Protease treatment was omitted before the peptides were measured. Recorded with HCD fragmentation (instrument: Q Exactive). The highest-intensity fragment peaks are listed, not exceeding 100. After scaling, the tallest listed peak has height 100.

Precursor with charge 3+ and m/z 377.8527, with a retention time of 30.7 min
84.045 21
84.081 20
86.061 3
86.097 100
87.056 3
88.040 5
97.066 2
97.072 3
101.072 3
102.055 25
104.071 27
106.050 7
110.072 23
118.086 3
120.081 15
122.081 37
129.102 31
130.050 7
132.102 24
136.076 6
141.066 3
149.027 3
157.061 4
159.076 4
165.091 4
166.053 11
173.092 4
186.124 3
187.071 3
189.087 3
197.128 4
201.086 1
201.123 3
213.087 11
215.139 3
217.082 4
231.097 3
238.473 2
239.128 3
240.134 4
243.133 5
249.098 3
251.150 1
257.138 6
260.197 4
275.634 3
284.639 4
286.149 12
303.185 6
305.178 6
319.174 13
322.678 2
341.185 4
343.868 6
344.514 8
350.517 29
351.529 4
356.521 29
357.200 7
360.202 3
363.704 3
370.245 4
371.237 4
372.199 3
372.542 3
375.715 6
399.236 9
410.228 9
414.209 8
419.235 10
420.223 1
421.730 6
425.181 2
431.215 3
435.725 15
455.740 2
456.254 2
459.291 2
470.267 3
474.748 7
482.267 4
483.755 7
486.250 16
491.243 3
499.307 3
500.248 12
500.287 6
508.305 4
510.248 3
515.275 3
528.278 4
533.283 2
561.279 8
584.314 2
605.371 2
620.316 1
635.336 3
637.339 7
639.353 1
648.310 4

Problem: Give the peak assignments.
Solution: 84.045 = immonium E-H2O | 86.097 = immonium L/I | 102.055 = immonium E | 110.072 = immonium H | 166.053 = y1 | 231.097 = y2-CH4SO | 286.149 = b2 | 319.174 = b5++ | 356.521 = precursor-CH4SO+++ | 371.237 = a3 | 375.715 = b6++ | 399.236 = b3 | 410.228 = b7-H2O++ | 419.235 = b7++ | 431.215 = y4-CH4SO | 474.748 = b8-H2O++ | 482.267 = b4-H2O | 483.755 = b8++ | 500.287 = b4 | 620.316 = b5-NH3 | 637.339 = b5

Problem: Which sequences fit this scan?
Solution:
1. RELTHLSEM(ox) (99%)

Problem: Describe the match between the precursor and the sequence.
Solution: m/z calculated: 377.8536. Resulting error: -2.4 ppm.

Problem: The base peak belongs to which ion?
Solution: The annotation at m/z 86.097 is immonium L/I, which stands for the immonium ion of leucine or isoleucine.

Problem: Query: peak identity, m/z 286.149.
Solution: Assignment for m/z 286.149: b2, i.e. the first 2 residues (RE), charge 1+.

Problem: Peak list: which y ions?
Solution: y1.